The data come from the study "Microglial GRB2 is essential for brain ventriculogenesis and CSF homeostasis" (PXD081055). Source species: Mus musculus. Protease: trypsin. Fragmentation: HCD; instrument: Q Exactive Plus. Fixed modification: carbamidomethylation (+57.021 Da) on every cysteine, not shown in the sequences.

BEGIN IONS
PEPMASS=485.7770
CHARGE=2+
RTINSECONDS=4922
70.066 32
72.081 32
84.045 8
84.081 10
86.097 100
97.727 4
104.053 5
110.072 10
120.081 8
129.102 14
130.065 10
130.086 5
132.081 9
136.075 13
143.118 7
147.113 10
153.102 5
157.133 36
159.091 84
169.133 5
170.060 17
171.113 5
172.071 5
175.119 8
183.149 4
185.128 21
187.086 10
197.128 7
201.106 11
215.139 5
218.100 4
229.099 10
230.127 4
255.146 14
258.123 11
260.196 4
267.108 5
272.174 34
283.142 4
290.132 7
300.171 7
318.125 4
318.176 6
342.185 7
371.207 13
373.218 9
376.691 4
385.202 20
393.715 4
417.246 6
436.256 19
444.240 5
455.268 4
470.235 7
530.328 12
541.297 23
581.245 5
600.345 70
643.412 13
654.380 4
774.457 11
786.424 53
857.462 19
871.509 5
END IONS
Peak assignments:
y1: 175.119
y2: 272.174
y3: 373.218
y5: 600.345
y6: 786.424
y6++: 393.715
y7: 857.462
b2: 185.128
b3: 371.207
y2-NH3: 255.146
y4-NH3: 470.235
y6-NH3++: 385.202
a2: 157.133
internal-AW-CO: 230.127
internal-AW: 258.123
internal-WI: 300.171
imm. P: 70.066
imm. L/I: 86.097
imm. W: 159.091
Proposed sequence: LAWINTPR (prob. 99%)
Elemental formula: C45H71N13O11; Monoisotopic mass: 969.5396 Da; Share of listed intensity explained: 59%; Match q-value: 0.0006; Measured neutral mass: 969.539 Da; Specificity: one end was not made by the enzyme